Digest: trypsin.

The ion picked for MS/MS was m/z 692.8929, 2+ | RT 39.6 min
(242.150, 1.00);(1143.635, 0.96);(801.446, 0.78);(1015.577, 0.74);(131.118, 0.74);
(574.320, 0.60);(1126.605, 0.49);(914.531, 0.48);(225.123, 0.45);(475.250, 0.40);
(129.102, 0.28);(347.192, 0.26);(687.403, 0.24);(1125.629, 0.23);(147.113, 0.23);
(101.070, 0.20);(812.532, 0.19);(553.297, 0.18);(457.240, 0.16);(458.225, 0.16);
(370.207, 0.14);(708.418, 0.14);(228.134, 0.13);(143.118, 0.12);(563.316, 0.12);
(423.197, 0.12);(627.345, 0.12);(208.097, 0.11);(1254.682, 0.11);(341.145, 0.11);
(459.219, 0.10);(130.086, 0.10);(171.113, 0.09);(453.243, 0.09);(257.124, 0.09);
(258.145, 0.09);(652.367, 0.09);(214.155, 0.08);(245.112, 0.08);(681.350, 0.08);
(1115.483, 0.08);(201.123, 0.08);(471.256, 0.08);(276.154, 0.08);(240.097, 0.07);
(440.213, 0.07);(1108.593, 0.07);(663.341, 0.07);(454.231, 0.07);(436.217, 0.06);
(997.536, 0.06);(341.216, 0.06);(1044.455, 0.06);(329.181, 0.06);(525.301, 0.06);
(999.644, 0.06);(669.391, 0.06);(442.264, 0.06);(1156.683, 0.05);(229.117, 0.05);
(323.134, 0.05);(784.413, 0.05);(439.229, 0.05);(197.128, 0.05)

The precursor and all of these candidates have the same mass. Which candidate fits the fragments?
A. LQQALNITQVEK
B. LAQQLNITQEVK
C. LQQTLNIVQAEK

C, which is LQQTLNIVQAEK. b and y ions matched to peaks: 6 for A, 1 for B and 13 for C.

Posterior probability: 0.99
Labelled peaks: 147.113 y1; 276.154 y2; 347.192 y3; 475.250 y4; 574.320 y5; 687.403 y6; 801.446 y7; 914.531 y8; 1015.577 y9; 1143.635 y10; 242.150 b2; 370.207 b3; 471.256 b4; 129.102 y1-H2O; 130.086 y1-NH3; 258.145 y2-H2O; 329.181 y3-H2O; 457.240 y4-H2O; 458.225 y4-NH3; 669.391 y6-H2O; 784.413 y7-NH3; 1125.629 y10-H2O; 1126.605 y10-NH3; 563.316 y10-H2O^2; 627.345 y11-H2O^2; 225.123 b2-NH3; 453.243 b4-H2O; 454.231 b4-NH3; 681.350 b6-NH3; 214.155 a2; 228.134 internal-LN; 257.124 internal-QQ; 341.216 internal-LNI; 442.264 internal-TLNI; 101.070 imm Q